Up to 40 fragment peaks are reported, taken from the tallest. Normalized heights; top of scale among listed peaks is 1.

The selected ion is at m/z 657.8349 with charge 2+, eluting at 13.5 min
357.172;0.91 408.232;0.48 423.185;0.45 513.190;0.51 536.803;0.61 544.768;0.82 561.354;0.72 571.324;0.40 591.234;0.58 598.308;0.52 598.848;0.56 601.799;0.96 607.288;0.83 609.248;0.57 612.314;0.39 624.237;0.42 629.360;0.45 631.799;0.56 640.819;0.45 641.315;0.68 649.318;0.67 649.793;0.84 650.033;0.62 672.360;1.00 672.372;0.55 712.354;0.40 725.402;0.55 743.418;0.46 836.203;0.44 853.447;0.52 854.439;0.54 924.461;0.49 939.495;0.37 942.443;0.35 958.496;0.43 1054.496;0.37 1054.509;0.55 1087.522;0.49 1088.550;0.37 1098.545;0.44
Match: LNESQAPKADNK
Assignment confidence: 99%
Runners-up: -
Modifications: none | Formula: C54H91N17O21 | Precursor error: -1.7 ppm | Matched intensity: 27% | Cleavages seen: 6 of 11 | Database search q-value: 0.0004 | Residues the ladder does not order: L1-N2, S4-Q5, P7-A9, N11-K12
Assigned peaks: [(357.172, "b3"), (649.318, "precursor-NH3 2+"), (1054.509, "b10"), (672.372, "y6"), (725.402, "y7-H2O"), (854.439, "y8-NH3"), (853.447, "y8-H2O"), (1087.522, "y10"), (743.418, "y7"), (958.496, "y9"), (939.495, "b9")]

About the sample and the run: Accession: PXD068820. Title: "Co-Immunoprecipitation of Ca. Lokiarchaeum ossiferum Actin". The sample under study is from Candidatus Lokiarchaeum ossiferum. The sample: material: formaldehyde-crosslinked cell lysate; treatment: anti-Lokiactin antibody pull-down; extract: immunoprecipitation, on-bead digest. The digesting enzyme was trypsin. The experiment used timsTOF HT as its mass spectrometer.